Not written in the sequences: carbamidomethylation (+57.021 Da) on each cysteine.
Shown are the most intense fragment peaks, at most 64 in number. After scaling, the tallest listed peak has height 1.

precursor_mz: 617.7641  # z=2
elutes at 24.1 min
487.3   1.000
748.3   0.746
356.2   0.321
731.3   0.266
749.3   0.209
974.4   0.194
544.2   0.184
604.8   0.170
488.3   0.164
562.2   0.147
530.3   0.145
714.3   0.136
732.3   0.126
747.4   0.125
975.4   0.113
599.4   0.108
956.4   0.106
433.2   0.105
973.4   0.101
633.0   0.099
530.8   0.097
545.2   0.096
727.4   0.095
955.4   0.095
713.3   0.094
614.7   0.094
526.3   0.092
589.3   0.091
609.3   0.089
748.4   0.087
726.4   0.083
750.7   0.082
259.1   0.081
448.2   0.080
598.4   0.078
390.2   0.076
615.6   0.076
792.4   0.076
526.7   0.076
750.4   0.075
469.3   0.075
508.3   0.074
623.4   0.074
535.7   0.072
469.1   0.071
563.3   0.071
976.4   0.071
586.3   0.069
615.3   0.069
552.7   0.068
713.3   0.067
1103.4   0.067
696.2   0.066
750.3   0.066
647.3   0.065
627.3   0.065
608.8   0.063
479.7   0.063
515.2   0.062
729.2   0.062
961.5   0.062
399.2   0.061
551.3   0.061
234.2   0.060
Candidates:
1. NFNGEGEPEEL, probability 0.99
Mods: none
Intensity explained: 49%
Cleavages seen: 7 of 10
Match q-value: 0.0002
From protein: Carbonic anhydrase 2 (CA2, P00918)
Position in protein: 229-239
Observed mass: 1233.514 Da
Stretches of unproven order: N1-F2, N3-G4, G6-E7
Marked peaks: y3 390.2; y4 487.3; y9 973.4; b4 433.2; b5 562.2; b7 748.3; b9 974.4; b10 1103.4; y4-H2O 469.3; y5-H2O 598.4; y9-H2O 955.4; b5-H2O 544.2; b7-NH3 731.3; a2 234.2; b9-H2O or y9-NH3 956.4; precursor-H2O++ 608.8; y4 isotope 488.3; b5 isotope 563.3; b7-NH3 isotope 732.3; b9 isotope 975.4

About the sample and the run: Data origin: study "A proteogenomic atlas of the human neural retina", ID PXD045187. Species sampled: Homo sapiens. Recorded for this sample: material: neural retina; clinical group: healthy (no visual impairment). Protease: chymotrypsin. Data acquired on timsTOF Pro 2. Low-resolution MS/MS; allow 0.5 m/z on fragment masses.